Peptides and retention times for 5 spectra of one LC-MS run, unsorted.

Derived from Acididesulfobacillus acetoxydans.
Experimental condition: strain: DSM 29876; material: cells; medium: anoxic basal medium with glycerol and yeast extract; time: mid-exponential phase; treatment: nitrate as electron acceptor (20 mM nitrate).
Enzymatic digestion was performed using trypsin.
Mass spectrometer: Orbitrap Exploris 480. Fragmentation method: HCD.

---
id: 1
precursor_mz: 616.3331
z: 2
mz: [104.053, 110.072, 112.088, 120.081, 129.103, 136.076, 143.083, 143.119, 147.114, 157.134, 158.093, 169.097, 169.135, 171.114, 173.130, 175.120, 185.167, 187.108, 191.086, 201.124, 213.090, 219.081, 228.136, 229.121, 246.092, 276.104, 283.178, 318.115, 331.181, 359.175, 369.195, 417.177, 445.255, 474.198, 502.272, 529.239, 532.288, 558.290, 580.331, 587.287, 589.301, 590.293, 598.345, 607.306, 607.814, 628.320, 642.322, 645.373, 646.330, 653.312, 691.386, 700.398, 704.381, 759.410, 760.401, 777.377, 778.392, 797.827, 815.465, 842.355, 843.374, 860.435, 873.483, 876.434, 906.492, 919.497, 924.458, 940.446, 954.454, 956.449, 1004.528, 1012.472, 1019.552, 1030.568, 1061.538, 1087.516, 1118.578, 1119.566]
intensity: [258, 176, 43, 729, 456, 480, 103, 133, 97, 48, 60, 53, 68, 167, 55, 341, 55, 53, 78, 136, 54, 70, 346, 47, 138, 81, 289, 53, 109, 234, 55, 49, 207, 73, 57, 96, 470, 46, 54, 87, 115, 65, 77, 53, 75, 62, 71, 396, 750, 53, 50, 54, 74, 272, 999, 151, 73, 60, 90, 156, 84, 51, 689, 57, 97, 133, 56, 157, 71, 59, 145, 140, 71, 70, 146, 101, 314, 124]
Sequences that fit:
1) LGGMLDLSGGGVR | 0.99
Fragment matches: y_1+ = 175.12; y_5+ = 445.26; y_6+ = 532.29; y_7+ = 645.37; y_8+ = 760.40; y_9+ = 873.48; y_10+ = 1004.53; y_11+ = 1061.54; y_12+ = 1118.58; b_2+ = 171.11; b_3+ = 228.14; b_4+ = 359.18; b_6+ = 587.29; y_1-NH3+ = 158.09; a_2+ = 143.12; a_4+ = 331.18; precursor-NH3++ = 607.81; internal-LS-CO = 173.13; internal-LS = 201.12; internal-LD = 229.12; internal-GGM = 246.09; M immonium = 104.05; R-NH3 immonium = 112.09
Recorded at 26.7 min

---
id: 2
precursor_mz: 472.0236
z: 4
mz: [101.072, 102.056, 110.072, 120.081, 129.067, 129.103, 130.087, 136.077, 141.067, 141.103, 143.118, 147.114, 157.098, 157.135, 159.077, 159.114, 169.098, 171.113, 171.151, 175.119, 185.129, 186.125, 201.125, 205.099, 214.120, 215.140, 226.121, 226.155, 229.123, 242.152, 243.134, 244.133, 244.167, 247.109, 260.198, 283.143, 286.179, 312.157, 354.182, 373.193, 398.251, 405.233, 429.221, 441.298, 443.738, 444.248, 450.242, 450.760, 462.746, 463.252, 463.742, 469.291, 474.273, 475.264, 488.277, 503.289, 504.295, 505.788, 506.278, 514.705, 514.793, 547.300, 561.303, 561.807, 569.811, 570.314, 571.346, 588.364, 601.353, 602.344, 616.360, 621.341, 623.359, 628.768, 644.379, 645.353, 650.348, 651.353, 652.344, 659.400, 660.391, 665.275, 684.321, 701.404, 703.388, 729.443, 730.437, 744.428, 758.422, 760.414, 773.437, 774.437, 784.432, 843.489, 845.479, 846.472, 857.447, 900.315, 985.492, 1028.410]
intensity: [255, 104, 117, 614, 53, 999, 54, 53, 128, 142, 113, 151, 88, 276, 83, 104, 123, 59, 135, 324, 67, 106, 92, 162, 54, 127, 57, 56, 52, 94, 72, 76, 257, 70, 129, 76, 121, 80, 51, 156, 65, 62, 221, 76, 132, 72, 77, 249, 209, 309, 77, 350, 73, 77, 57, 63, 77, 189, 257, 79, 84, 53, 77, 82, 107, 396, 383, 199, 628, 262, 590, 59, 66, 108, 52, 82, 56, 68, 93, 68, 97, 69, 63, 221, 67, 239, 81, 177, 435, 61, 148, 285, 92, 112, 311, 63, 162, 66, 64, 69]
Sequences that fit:
1) RLQAFIQQGGGKPVMVR | 0.99
Fragment matches: y_1+ = 175.12; y_3+ = 405.23; y_4+ = 504.30; y_5+ = 601.35; y_8+ = 843.49; y_9++ = 450.76; y_10++ = 514.79; b_3+ = 398.25; b_4+ = 469.29; b_5+ = 616.36; b_6+ = 729.44; y_10-NH3++ = 506.28; b_11-H2O++ = 569.81; a_4+ = 441.30; a_5+ = 588.36; Q immonium = 101.07; F immonium = 120.08
Recorded at 18.2 min

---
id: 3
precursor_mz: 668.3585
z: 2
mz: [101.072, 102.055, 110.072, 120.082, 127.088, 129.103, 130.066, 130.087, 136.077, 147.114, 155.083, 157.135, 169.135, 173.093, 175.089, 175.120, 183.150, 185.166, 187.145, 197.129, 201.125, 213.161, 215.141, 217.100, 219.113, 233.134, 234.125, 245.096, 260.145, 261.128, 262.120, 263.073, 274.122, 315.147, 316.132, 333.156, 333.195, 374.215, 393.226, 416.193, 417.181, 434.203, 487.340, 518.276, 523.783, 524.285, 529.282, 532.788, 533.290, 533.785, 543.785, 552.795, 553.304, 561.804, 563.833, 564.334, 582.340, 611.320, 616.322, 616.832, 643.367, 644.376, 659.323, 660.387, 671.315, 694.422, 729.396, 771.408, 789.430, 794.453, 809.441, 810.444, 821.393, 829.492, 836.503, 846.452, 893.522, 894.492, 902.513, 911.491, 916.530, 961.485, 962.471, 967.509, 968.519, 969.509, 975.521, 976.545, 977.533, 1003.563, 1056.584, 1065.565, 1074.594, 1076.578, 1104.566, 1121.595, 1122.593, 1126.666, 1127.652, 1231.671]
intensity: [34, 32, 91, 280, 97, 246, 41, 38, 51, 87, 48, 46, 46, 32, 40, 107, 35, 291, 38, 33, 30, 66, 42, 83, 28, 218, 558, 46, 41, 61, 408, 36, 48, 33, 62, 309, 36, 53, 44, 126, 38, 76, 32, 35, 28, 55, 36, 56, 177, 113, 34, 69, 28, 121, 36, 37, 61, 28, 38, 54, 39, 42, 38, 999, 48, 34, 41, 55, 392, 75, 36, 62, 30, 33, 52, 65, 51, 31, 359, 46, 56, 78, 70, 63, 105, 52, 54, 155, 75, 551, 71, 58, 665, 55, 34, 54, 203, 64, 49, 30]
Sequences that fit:
1) NFATLEPGIAFR | 0.99
Fragment matches: y_1+ = 175.12; y_3+ = 393.23; y_6+ = 660.39; y_7+ = 789.43; y_8+ = 902.51; y_9+ = 1003.56; y_10+ = 1074.59; b_2+ = 262.12; b_3+ = 333.16; b_4+ = 434.20; y_10-H2O+ = 1056.58; b_2-NH3+ = 245.10; b_3-H2O+ = 315.15; b_3-NH3+ = 316.13; b_4-H2O+ = 416.19; b_4-NH3+ = 417.18; b_5-H2O+ = 529.28; a_2+ = 234.13; internal-PG-CO = 127.09; internal-PG = 155.08; internal-AT = 173.09; internal-TL-CO = 187.15; internal-TL-H2O = 197.13; internal-TL = 215.14; internal-FA = 219.11; E immonium = 102.06; F immonium = 120.08
Looks chimeric with: M[Oxidation]ILDSLQNAWK, 2+, precursor 667.85. Ions: y_1+ = 147.11; b_2+ = 261.13; y_2+ = 333.20; b_3+ = 374.22; y_4+ = 518.28; y_7+ = 846.45; y_8+ = 961.49
Recorded at 30.8 min

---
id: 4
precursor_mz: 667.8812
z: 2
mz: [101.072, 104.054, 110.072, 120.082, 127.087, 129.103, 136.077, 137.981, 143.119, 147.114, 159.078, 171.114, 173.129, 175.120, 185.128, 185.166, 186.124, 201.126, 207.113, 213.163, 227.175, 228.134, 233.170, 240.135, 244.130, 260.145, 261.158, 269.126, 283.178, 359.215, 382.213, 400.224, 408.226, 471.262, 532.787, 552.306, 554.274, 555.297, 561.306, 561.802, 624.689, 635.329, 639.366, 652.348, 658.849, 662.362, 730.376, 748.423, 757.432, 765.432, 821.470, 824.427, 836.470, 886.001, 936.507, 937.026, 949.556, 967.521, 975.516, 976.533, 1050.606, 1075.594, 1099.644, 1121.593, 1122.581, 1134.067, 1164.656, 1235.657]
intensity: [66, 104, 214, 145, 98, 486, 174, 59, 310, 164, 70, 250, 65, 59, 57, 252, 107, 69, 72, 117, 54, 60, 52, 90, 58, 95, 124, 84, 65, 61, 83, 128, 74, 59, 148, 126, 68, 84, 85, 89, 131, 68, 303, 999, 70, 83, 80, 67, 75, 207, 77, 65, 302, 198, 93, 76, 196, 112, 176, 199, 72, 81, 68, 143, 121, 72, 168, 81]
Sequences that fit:
1) VAGGTLAIPFFNK | 0.99
Fragment matches: y_1+ = 147.11; y_2+ = 261.16; y_3+ = 408.23; y_4+ = 555.30; y_5+ = 652.35; y_6+ = 765.43; y_7+ = 836.47; y_8+ = 949.56; y_9+ = 1050.61; y_11+ = 1164.66; b_2+ = 171.11; b_3+ = 228.13; y_1-H2O+ = 129.10; y_2-NH3+ = 244.13; y_5-NH3+ = 635.33; a_2+ = 143.12; F immonium = 120.08
Recorded at 35.5 min

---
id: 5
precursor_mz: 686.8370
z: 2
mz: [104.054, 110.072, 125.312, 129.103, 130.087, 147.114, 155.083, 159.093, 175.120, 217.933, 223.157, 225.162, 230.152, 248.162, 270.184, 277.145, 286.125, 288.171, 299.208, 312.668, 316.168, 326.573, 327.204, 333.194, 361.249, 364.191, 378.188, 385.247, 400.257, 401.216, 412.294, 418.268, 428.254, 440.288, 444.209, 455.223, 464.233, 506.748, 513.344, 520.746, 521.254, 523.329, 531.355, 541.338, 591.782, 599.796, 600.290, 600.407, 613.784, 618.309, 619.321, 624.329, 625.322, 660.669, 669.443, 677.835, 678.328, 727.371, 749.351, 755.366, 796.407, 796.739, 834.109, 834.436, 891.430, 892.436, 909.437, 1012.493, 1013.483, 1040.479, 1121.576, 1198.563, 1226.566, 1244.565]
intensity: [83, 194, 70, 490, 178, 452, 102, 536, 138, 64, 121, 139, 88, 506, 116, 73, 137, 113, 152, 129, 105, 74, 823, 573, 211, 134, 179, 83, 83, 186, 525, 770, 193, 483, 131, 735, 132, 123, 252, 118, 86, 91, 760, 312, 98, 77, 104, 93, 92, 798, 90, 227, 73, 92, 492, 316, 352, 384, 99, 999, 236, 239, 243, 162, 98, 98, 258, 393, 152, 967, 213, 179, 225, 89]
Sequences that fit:
1) RTSHAAMPGMWK | 0.99
Fragment matches: y_1+ = 147.11; y_2+ = 333.19; y_3+ = 464.23; y_4+ = 521.25; y_5+ = 618.31; y_6+ = 749.35; y_8+ = 891.43; b_6+ = 624.33; b_6++ = 312.67; b_7+ = 755.37; b_7++ = 378.19; b_9+ = 909.44; b_9++ = 455.22; b_10+ = 1040.48; b_10++ = 520.75; b_11+ = 1226.57; b_11++ = 613.78; y_1-H2O+ = 129.10; y_1-NH3+ = 130.09; y_2-NH3+ = 316.17; y_11-H2O+ = 1198.56; a_7+ = 727.37; a_10+ = 1012.49; precursor-H2O++ = 677.84; precursor-NH3++ = 678.33; internal-PG = 155.08; internal-MPG = 286.13; M immonium = 104.05; H immonium = 110.07; W immonium = 159.09; y_8+ isotope = 892.44
Recorded at 13.8 min